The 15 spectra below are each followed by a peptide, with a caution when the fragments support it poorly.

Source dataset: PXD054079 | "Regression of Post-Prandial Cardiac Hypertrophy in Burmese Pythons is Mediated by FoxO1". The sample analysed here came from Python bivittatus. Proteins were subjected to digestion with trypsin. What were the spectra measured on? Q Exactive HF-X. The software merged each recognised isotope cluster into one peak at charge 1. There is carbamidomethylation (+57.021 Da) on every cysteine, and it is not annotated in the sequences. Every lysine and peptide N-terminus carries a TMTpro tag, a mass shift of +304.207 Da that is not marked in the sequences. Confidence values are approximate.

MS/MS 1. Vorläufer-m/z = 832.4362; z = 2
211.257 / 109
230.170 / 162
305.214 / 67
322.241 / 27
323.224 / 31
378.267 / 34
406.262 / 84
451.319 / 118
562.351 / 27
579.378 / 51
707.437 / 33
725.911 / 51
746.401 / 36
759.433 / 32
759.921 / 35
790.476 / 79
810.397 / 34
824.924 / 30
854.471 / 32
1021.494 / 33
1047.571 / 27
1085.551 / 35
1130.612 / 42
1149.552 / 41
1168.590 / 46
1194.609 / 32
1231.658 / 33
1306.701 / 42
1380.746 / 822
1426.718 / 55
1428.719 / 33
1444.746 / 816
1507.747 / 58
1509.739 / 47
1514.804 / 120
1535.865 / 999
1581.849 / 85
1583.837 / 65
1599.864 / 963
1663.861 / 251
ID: TM(ox)QEM(ox)QQK
Certainty: 0.90
Alternative assignments: none
Modified residues: oxidation on M2 and oxidation on M5; Formula: C56[13C]14H120N14[15N]4O23S2; Taxon: Python bivittatus; Order not fixed by the main ion series: M2-E4
Matched peaks:
1663.861: precursor
451.319: y1
406.262: b1
790.476: y4-CH4SO
305.214: cleaved tag
579.378: y2
1149.552: b7-CH4SO
746.401: b4-CH4SO
378.267: a1
810.397: b4
1021.494: b6-CH4SO
707.437: y3
854.471: y4
1194.609: y7-CH4SO
562.351: y2-NH3
1047.571: y6-CH4SO

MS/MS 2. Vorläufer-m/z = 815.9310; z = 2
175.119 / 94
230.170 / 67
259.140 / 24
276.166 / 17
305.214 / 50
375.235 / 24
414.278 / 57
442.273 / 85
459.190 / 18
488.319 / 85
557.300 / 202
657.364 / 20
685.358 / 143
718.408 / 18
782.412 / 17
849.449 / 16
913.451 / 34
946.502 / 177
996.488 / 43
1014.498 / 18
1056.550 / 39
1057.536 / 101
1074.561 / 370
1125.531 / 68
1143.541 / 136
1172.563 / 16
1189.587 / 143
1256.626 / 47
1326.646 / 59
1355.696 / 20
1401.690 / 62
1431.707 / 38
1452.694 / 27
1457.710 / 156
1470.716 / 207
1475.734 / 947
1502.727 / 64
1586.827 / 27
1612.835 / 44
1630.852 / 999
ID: HDQPMTEIVTR
Certainty: 0.99
Alternative assignments: none
Modified residues: only the fixed ones; Formula: C63[13C]7H116N18[15N]2O22S; Taxon: Python bivittatus; Order not fixed by the main ion series: none
Matched peaks:
1630.852: precursor
1074.561: y9
557.300: b2
946.502: y8
1189.587: y10
685.358: b3
1143.541: b7
1057.536: y9-NH3
175.119: y1
442.273: b1
488.319: y4
1125.531: b7-H2O
414.278: a1
305.214: cleaved tag
1256.626: b8
996.488: b6-H2O
1056.550: y9-H2O
913.451: b5
259.140: y2-NH3
375.235: y3
1355.696: b9
657.364: a3
718.408: y6
1014.498: b6
459.190: int. PMTE
782.412: b4
276.166: y2
1172.563: y10-NH3
849.449: y7

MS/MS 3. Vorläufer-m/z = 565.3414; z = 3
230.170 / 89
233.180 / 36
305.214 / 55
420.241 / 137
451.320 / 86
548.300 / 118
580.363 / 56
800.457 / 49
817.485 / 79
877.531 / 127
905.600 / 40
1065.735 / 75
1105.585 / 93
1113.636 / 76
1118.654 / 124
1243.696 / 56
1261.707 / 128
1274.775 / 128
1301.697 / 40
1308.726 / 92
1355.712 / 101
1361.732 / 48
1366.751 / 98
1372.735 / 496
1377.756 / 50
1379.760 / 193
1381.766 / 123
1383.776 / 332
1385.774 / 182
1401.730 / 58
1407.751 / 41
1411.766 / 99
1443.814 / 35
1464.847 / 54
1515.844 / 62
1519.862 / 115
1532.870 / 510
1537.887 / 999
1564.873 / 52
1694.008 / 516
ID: DQIRPSLEK
Certainty: 0.90
Alternative assignments: none
Modified residues: only the fixed ones; Formula: C62[13C]14H130N16[15N]4O22; Taxon: Python bivittatus; Order not fixed by the main ion series: I3-R4, P5-L7
Matched peaks:
1694.008: precursor
420.241: b1
1274.775: y8
877.531: y5
548.300: b2
451.320: y1
817.485: b4
580.363: y2
1243.696: b8
305.214: cleaved tag
800.457: b4-NH3

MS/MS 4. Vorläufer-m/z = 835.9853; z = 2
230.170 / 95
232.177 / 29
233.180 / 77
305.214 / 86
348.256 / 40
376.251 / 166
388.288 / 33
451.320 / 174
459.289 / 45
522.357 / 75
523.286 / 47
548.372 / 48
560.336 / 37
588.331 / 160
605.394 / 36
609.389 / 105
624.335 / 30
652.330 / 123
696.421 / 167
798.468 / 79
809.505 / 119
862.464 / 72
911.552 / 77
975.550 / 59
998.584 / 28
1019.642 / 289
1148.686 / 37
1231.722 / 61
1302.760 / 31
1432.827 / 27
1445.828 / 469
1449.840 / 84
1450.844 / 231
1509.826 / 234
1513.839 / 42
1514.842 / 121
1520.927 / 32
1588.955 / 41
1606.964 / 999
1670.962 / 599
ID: AM(ox)EPILSSAK
Certainty: 0.99
Alternative assignments: none
Modified residues: oxidation on M2; Formula: C61[13C]14H129N13[15N]4O22S; Taxon: Python bivittatus; Order not fixed by the main ion series: P4-I5
Matched peaks:
1670.962: precursor
1019.642: y7
451.320: y1
696.421: y4
376.251: b1
588.331: b3-CH4SO
652.330: b3
809.505: y5
609.389: y3
305.214: cleaved tag
798.468: b5-CH4SO
911.552: b6-CH4SO
522.357: y2
862.464: b5
1231.722: y9-CH4SO
975.550: b6
523.286: b2
459.289: b2-CH4SO
348.256: a1
1148.686: y8
624.335: a3
998.584: b7-CH4SO

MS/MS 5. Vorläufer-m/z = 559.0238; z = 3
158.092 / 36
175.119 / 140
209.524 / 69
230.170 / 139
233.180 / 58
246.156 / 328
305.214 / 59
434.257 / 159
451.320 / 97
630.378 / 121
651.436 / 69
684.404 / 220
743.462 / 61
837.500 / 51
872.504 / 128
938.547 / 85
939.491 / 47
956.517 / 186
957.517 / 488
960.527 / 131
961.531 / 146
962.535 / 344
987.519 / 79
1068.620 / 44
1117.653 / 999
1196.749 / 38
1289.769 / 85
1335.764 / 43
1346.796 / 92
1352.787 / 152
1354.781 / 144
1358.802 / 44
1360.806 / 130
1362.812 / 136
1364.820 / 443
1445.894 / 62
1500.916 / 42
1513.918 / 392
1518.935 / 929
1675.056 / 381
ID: KTGESLK
Certainty: 0.65
Alternative assignments: EASKSIK (0.20)
Different peptides fit this precursor.
Matched peaks, assuming the first:
1675.056: precursor
451.320: y1
938.547: y6
651.436: y3
305.214: cleaved tag
837.500: y5

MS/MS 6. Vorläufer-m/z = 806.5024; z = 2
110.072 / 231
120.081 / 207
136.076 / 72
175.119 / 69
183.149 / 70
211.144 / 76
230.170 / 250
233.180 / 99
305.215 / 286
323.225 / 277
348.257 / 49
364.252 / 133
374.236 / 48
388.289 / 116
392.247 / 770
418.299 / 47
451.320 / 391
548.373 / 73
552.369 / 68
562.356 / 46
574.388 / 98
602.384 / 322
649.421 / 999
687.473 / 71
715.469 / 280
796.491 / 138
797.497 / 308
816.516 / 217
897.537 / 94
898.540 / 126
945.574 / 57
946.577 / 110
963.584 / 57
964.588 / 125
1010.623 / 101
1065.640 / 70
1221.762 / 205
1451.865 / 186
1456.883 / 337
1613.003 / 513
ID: SPLLTFPTK
Certainty: 0.99
Alternative assignments: none
Modified residues: only the fixed ones; Formula: C64[13C]14H128N12[15N]4O19; Taxon: Python bivittatus; Order not fixed by the main ion series: none
Matched peaks:
649.421: y3
392.247: b1
451.320: y1
602.384: b3
797.497: precursor-H2O++
305.215: cleaved tag
715.469: b4
816.516: b5
120.081: Imm-F
796.491: y4
364.252: a1
1010.623: y6
574.388: a3
897.537: y5
211.144: int. PL
687.473: a4
183.149: int. PL-CO
552.369: y2
963.584: b6
945.574: b6-H2O
562.356: y7++

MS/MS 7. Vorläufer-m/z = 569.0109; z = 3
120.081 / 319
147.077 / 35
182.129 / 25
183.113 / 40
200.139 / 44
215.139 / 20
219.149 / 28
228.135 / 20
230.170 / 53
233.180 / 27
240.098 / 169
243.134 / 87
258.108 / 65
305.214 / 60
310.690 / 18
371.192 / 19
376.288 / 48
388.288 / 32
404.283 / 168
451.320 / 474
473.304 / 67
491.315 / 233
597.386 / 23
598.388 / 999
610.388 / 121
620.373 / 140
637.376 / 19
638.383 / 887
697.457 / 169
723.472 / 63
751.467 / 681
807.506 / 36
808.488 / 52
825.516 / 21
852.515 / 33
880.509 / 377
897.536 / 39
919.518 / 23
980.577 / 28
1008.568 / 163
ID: VSFLEQVFK
Certainty: 0.99
Alternative assignments: none
Modified residues: only the fixed ones; Formula: C69[13C]14H131N13[15N]4O20; Taxon: Python bivittatus; Order not fixed by the main ion series: none
Matched peaks:
598.388: y2
638.383: b3
751.467: b4
451.320: y1
880.509: b5
120.081: Imm-F
491.315: b2
697.457: y3
240.098: int. EQ-H2O
404.283: b1
1008.568: b6
620.373: b3-H2O
610.388: a3
243.134: int. LE
473.304: b2-H2O
258.108: int. EQ
723.472: a4
305.214: cleaved tag
808.488: y4-NH3
376.288: a1
200.139: int. QV-CO
807.506: y4-H2O
852.515: a5
980.577: a6
825.516: y4
215.139: int. LE-CO
228.135: int. QV
371.192: int. LEQ

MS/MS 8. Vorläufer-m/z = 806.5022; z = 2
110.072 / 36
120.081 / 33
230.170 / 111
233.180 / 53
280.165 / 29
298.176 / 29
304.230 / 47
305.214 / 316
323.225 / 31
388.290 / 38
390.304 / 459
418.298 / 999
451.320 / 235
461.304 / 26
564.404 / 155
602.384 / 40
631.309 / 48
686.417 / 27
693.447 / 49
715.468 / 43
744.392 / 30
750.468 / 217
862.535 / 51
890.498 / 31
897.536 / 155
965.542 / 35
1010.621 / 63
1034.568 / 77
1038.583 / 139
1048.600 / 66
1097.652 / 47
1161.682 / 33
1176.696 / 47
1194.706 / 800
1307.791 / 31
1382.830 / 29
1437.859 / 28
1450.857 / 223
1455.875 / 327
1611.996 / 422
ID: IPSLFGELK
Certainty: 0.99
Alternative assignments: none
Modified residues: only the fixed ones; Formula: C64[13C]14H128N12[15N]4O19; Taxon: Python bivittatus; Order not fixed by the main ion series: none
Matched peaks:
418.298: b1
1194.706: y8
390.304: a1
1611.996: precursor
305.214: cleaved tag
451.320: y1
750.468: y4
897.536: y5
564.404: y2
1048.600: b7
1010.621: y6
862.535: b5
693.447: y3
631.309: int. PSLFGE
1097.652: y7
1176.696: y8-H2O
715.468: b4
602.384: b3
1161.682: b8
120.081: Imm-F
280.165: int. PSL-H2O
298.176: int. PSL

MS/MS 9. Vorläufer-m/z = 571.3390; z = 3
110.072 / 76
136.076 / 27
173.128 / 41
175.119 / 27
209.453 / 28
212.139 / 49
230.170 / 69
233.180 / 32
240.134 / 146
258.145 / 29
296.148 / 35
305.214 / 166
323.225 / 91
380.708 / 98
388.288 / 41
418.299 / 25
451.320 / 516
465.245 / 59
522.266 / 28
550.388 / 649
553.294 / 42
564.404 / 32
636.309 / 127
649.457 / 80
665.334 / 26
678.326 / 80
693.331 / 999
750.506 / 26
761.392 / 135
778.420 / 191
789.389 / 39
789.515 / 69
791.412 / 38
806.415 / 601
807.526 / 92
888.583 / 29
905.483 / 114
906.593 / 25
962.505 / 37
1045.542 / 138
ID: CGNGIVGTVVK
Certainty: 0.99
Alternative assignments: none
Modified residues: only the fixed ones; Formula: C62[13C]14H132N16[15N]4O21S; Taxon: Python bivittatus; Order not fixed by the main ion series: none
Matched peaks:
693.331: b4
550.388: y2
806.415: b5
451.320: y1
778.420: a5
305.214: cleaved tag
240.134: int. VGT-H2O
1045.542: b8-H2O
636.309: b3
905.483: b6
807.526: y5
649.457: y3
789.515: y5-H2O
465.245: b1
789.389: b5-NH3
962.505: b7
258.145: int. VGT
888.583: y6-H2O
522.266: b2
750.506: y4
665.334: a4
906.593: y6

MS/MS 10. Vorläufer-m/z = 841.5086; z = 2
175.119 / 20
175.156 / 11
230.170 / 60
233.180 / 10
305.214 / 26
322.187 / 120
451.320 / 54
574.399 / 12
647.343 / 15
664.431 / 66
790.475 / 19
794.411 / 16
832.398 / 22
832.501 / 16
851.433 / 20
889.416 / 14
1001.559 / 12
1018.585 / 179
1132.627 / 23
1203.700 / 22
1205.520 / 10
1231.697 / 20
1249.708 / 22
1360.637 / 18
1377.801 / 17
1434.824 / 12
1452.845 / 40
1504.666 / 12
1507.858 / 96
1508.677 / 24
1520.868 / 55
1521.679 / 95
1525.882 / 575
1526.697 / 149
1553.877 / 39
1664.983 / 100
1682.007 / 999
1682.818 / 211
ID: LRSEIDNVK
Certainty: 0.90
Alternative assignments: none
Modified residues: only the fixed ones; Formula: C61[13C]14H130N16[15N]4O22; Taxon: Homo sapiens; Order not fixed by the main ion series: L1-R2, S3-E4, I5-D6
Matched peaks:
1682.007: precursor
1018.585: b6
664.431: y3
451.320: y1
305.214: cleaved tag
1132.627: b7
1203.700: a8
1231.697: b8
790.475: b4
832.501: precursor-H2O++
574.399: b2
1001.559: b6-NH3

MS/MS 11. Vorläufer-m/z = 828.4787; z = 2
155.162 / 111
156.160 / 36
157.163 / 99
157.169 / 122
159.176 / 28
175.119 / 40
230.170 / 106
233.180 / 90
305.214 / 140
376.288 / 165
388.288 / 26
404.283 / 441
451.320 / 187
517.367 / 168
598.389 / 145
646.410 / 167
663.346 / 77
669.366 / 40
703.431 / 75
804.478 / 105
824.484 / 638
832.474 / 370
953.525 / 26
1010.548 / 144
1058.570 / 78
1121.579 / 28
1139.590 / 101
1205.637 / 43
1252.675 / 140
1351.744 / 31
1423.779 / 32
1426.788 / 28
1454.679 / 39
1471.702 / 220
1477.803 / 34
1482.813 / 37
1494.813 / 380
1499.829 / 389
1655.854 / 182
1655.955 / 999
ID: VIEGEPEFK
Certainty: 0.99
Alternative assignments: none
Modified residues: only the fixed ones; Formula: C64[13C]14H124N12[15N]4O22; Taxon: Python bivittatus; Order not fixed by the main ion series: P6-E7
Matched peaks:
1655.955: precursor
824.484: y4
404.283: b1
832.474: b5
451.320: y1
517.367: b2
646.410: b3
376.288: a1
598.389: y2
1010.548: y6
1252.675: y8
305.214: cleaved tag
804.478: a5
1139.590: y7
1058.570: b7
703.431: b4
1205.637: b8
1121.579: y7-H2O
953.525: y5

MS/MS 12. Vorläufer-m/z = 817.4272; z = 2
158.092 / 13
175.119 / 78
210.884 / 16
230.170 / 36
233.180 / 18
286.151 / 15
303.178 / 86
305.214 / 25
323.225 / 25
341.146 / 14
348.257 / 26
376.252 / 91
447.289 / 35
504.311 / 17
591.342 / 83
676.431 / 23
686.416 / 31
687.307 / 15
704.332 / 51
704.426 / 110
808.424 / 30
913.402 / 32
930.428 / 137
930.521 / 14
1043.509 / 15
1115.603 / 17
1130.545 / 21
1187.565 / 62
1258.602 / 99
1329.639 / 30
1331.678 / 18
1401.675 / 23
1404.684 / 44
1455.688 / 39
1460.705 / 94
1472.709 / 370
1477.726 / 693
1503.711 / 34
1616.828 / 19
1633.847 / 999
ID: AAGSIPENASEQR
Certainty: 0.99
Alternative assignments: none
Modified residues: only the fixed ones; Formula: C61[13C]7H113N19[15N]2O25; Taxon: Python bivittatus; Order not fixed by the main ion series: P6-E7, N8-A9, S10-E11
Matched peaks:
1633.847: precursor
930.428: y8
704.426: b5
1258.602: y12
376.252: b1
303.178: y2
591.342: b4
175.119: y1
1187.565: y11
704.332: y6
447.289: b2
913.402: y8-NH3
686.416: b5-H2O
808.424: precursor-H2O++
348.257: a1
305.214: cleaved tag
676.431: a5
1130.545: y10
1331.678: b11
504.311: b3
1115.603: b9
687.307: y6-NH3
1043.509: y9
286.151: y2-NH3
930.521: b7
341.146: int. PEN
158.092: y1-NH3

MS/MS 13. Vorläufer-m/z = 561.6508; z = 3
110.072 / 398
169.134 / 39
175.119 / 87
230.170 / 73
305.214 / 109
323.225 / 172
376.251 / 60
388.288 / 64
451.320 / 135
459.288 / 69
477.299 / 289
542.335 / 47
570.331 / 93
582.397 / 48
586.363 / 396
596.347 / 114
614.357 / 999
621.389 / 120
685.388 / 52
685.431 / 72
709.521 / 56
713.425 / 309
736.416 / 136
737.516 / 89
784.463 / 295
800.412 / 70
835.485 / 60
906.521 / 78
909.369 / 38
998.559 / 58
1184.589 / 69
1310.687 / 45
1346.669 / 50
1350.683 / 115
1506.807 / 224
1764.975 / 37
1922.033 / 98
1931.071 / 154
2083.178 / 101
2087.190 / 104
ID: ATHVAVDSM(ox)K
Certainty: 0.99
Alternative assignments: none
Modified residues: oxidation on M9; Formula: C60[13C]14H125N15[15N]4O22S; Taxon: Python bivittatus; Order not fixed by the main ion series: S8-M9
Matched peaks:
614.357: b3
110.072: Imm-H
586.363: a3
713.425: b4
784.463: b5
477.299: b2
736.416: y4-CH4SO
451.320: y1
621.389: y3-CH4SO
596.347: b3-H2O
305.214: cleaved tag
906.521: y6-CH4SO
685.431: a4
800.412: y4
459.288: b2-H2O
376.251: b1
835.485: y5-CH4SO
998.559: b7
685.388: y3

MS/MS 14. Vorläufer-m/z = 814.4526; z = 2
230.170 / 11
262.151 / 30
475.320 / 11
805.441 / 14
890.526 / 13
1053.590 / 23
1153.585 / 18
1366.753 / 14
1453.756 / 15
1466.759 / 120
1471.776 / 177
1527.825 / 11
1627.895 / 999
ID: GLGTGSLYIAESR
Certainty: 0.90
Alternative assignments: none
Modified residues: only the fixed ones; Formula: C65[13C]7H119N17[15N]2O23; Taxon: Python bivittatus; Order not fixed by the main ion series: G1-L2, G3-L7, I9-E11, S12-R13
Matched peaks:
1627.895: precursor
262.151: y2
1053.590: b8
1153.585: y11
805.441: precursor-H2O++
1366.753: b11
890.526: b7
475.320: b2

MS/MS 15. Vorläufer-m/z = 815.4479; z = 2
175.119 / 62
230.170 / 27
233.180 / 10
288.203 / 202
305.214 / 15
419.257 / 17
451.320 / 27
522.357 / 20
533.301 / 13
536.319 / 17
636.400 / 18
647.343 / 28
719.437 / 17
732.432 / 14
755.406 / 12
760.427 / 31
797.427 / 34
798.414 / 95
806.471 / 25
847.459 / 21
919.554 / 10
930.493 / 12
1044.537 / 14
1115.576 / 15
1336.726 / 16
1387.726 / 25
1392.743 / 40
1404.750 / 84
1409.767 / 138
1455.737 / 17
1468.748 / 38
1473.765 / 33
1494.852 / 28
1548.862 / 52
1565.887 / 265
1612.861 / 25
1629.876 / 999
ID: NNNLSM(ox)NAK
Certainty: 0.90
Alternative assignments: none
Modified residues: oxidation on M6; Formula: C55[13C]14H118N16[15N]4O22S; Taxon: Python bivittatus; Order not fixed by the main ion series: none
Matched peaks:
760.427: b4
647.343: b3
451.320: y1
806.471: y5-CH4SO
847.459: b5
522.357: y2
636.400: y3
719.437: y4-CH4SO
419.257: b1
1115.576: b8-CH4SO
305.214: cleaved tag
1044.537: b7-CH4SO
732.432: a4
533.301: b2
930.493: b6-CH4SO
919.554: y6-CH4SO